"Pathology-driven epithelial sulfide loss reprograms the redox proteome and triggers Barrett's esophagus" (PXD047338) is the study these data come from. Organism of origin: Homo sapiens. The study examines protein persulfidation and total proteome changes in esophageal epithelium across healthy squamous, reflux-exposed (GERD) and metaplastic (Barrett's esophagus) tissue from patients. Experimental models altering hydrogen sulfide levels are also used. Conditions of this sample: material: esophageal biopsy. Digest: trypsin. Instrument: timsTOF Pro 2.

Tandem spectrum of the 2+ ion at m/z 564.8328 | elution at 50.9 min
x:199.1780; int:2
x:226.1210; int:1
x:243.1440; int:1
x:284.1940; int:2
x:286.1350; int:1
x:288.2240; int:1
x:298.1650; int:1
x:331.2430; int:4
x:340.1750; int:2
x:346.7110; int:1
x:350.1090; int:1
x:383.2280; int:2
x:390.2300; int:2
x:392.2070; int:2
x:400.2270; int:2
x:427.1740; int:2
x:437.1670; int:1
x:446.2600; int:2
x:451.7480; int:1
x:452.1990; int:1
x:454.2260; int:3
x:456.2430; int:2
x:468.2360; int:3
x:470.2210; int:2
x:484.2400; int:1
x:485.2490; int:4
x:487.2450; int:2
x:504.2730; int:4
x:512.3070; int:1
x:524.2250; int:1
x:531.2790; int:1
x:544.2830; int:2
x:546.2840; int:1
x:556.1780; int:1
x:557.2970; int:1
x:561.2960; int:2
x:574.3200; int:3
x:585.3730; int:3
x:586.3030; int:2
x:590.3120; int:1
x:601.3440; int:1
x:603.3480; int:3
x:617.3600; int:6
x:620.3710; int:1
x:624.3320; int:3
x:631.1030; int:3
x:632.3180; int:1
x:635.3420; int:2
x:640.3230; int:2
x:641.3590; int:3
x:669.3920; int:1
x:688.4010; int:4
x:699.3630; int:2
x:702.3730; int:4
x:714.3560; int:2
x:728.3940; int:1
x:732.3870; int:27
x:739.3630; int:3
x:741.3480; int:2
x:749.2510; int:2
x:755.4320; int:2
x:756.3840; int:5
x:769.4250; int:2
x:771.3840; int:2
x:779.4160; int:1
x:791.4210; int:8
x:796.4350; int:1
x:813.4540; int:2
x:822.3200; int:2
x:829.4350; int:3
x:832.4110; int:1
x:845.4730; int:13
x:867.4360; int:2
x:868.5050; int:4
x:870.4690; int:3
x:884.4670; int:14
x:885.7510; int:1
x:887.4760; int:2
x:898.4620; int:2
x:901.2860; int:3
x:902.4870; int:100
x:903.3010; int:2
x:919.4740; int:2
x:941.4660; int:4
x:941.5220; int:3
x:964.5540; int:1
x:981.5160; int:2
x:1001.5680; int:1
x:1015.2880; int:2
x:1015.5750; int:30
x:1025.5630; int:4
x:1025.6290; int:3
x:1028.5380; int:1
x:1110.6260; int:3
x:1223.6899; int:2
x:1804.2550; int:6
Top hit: IIGIDLNKDK
Estimated confidence: 99%
Could also be: none close
Modifications: none
Formula: C50H89N13O16
Calculated mass: 1127.6550 Da
Organism: Homo sapiens
Neutral mass: 1127.651 Da
Stretches of unproven order: K8-K10
Annotated peaks: 199.1780 (a(2)); 243.1440 (internal NK); 284.1940 (b(3)); 390.2300 (y(3)); 451.7480 (y(8)(2+)); 456.2430 (internal IDLN); 487.2450 (y(4)-NH3); 504.2730 (y(4)); 512.3070 (b(5)); 617.3600 (y(5)); 732.3870 (y(6)); 845.4730 (y(7)); 884.4670 (y(8)-H2O); 902.4870 (y(8)); 964.5540 (b(9)-H2O); 1015.5750 (y(9))